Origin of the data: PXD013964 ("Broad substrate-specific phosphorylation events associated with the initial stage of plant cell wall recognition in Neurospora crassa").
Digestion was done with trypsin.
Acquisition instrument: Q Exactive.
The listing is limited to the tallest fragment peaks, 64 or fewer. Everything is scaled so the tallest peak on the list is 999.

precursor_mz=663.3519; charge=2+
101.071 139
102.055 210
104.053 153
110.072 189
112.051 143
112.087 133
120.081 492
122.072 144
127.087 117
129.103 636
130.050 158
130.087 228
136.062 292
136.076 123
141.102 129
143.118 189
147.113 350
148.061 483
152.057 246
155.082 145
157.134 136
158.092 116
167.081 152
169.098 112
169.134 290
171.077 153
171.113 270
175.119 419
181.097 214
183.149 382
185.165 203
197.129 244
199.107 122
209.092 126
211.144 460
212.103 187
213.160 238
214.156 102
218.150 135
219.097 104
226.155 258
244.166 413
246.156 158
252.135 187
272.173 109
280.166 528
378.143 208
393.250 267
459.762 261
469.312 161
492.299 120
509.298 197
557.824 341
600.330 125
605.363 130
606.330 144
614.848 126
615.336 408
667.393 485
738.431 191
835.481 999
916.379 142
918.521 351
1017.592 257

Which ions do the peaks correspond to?
175.119  y1
272.173  y2
667.393  y6
738.431  y7
835.481  y8
211.144  b2
158.092  y1-NH3
918.521  y9-H3PO4
459.762  y9-H3PO4++
1017.592  y10-H3PO4
509.298  y10-H3PO4++
557.824  y11-H3PO4++
393.250  b4-H3PO4
183.149  a2
378.143  int(PVT[+79.9663])
101.071  imm Q
112.087  imm R-NH3

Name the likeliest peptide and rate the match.
LPVT[+79.9663]PAPIQGPR
ID confidence: 99%

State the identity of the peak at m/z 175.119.
m/z 175.119 is assigned as y1, that is, the last residue (R), charge 1+.

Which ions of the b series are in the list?
b2.